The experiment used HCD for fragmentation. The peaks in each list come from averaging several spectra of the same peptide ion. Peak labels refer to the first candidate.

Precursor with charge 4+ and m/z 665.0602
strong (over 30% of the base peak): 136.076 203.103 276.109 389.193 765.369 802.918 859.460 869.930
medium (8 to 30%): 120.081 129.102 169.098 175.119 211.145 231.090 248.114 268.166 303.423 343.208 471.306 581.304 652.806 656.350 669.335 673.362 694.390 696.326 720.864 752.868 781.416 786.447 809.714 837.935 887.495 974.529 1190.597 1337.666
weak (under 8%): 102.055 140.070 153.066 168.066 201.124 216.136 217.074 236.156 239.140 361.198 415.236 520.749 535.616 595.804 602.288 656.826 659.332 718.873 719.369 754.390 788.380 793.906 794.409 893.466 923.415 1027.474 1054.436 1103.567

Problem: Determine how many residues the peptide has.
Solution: The peptide has 23 residues.

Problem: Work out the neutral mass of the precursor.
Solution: The calculation (m/z − 1.00728) × 4 returns 2656.212 Da.

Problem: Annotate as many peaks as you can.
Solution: 175.119 y1; 765.369 y6; 893.466 y7; 520.749 y8++; 602.288 y9++; 652.806 y10++; 696.326 y11++; 752.868 y12++; 1027.474 y17++; 809.714 y21+++; 1054.436 b10; 720.864 y12-CH4SO++; 203.103 a2; 102.055 imm E; 136.076 imm Y

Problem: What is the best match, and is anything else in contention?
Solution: TESASKDN[Deamidated]GYVLSTYM[Oxidation]KPGYWSR (99%)

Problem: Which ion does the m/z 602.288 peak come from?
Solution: The peak at m/z 602.288 is y9++: the last 9 residues (YMKPGYWSR), charge 2+.

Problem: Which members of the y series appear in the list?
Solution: y1, y6, y7, y8, y9, y10, y11, y12, y17 and y21.

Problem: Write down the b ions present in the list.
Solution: b10.